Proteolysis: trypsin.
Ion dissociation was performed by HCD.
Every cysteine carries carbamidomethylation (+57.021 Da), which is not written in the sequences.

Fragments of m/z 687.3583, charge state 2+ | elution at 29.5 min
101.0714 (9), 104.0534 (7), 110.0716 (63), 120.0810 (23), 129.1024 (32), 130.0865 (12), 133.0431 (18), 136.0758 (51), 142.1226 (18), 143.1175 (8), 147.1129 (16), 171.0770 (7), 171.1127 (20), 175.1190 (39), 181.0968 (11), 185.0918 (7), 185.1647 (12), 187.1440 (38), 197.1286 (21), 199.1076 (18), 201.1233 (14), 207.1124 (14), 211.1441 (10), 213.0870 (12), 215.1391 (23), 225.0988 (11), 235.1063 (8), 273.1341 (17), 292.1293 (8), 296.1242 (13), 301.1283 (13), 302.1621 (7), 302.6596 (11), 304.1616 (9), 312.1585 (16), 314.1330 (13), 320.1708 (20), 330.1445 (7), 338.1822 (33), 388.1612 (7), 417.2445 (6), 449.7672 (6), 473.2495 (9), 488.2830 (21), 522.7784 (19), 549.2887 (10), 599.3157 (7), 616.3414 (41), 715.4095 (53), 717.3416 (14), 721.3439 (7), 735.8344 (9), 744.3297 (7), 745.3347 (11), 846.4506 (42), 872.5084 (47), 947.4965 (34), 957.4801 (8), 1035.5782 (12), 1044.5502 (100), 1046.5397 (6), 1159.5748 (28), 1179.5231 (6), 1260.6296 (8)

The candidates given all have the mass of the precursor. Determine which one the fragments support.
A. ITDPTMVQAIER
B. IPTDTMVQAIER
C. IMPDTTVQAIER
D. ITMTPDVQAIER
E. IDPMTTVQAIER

Choice A (ITDPTMVQAIER). Matched b and y ion counts: 14 for A, 11 for B, 8 for C, 10 for D and 8 for E.

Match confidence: 99%
Fragment assignments:
  101.07 imm. Q
  104.05 imm. M
  171.11 PT-28 internal
  175.12 y(1)
  181.10 PT-18 internal
  185.09 DP-28 internal
  187.14 a(2)
  197.13 b(2)-18
  199.11 PT internal
  213.09 DP internal
  215.14 b(2)
  296.12 TDP-18 internal
  304.16 y(2)
  312.16 b(3)-18
  314.13 TDP internal
  417.24 y(3)
  488.28 y(4)
  522.78 y(9)(2+)
  599.32 y(5)-17
  616.34 y(5)
  715.41 y(6)
  846.45 y(7)
  947.50 y(8)
  957.48 b(9)
  1044.55 y(9)
  1159.57 y(10)
  1260.63 y(11)
Looks chimeric with: LSHYPLISDSLK [z=2] - y(1) 147.11, b(2) 201.12, b(3) 338.18, y(5) 549.29, y(8) 872.51, y(9) 1035.58